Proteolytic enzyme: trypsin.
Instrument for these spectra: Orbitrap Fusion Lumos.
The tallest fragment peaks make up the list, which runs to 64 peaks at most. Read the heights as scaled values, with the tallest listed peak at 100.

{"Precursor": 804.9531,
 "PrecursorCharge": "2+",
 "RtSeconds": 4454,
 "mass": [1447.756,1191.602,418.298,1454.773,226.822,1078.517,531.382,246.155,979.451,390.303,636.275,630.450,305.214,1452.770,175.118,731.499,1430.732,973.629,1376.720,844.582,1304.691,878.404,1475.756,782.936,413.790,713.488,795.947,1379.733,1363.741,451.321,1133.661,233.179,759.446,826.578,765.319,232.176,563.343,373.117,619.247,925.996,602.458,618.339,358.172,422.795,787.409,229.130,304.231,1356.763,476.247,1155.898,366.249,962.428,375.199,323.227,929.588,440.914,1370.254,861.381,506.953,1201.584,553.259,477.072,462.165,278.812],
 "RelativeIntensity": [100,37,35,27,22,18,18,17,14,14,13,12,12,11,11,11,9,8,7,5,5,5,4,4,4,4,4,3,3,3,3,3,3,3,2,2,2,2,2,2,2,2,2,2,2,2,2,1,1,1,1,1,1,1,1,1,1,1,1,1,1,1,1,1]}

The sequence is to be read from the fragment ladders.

For the precursor at m/z 804.9531 in charge state 2+, the neutral mass is 1607.892 Da.

The y series is read from the C-terminus and starts from water plus a proton (19.018):
y1 175.118: +156.100 = R
y2 246.155: +71.037 = A
y3 375.199: +129.044 = E
y4 476.247: +101.048 = T
y5 636.275: +160.028 = C(+57.02)
y6 765.319: +129.044 = E
y7 878.404: +113.085 = L/I
y8 979.451: +101.047 = T
y9 1078.517: +99.066 = V
y10 1191.602: +113.085 = L/I
Last y -> MH+ (whole peptide): 417.30 = L/I with the terminal +304.21

From a start of one proton (1.007), the b ions read from the N-terminal end:
b1 418.298: +417.291 = L/I with the terminal +304.21
b2 531.382: +113.084 = L/I
b3 630.450: +99.068 = V
b4 731.499: +101.049 = T
b5 844.582: +113.083 = L/I
b6 973.629: +129.047 = E
b7 1133.661: +160.032 = C(+57.02)
b9 1363.741: +230.080 = perhaps E + T (order unknown)
From the last b ion up to MH+ less water: 227.15 = perhaps A + R (order unknown)

The matched peptide reads [TMTpro]-IIVTLEC[Carbamidomethyl]TEAR and has a calculated mass of 1607.888 Da. Caveat: nothing in these steps tells L from I.

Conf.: confident, 99%
Explained peaks:
1191.602: y10
418.298: b1
1078.517: y9
531.382: b2
246.155: y2
979.451: y8
390.303: a1
636.275: y5
630.450: b3
305.214: cleaved tag
175.118: y1
731.499: b4
973.629: b6
844.582: b5
878.404: y7
713.488: b4-H2O
795.947: prec-H2O++
1363.741: b9
1133.661: b7
826.578: b5-H2O
765.319: y6
619.247: y5-NH3
602.458: a3
358.172: y3-NH3
229.130: y2-NH3
476.247: y4
962.428: y8-NH3
375.199: y3
861.381: y7-NH3
462.165: int. C[Carbamidomethyl]TEA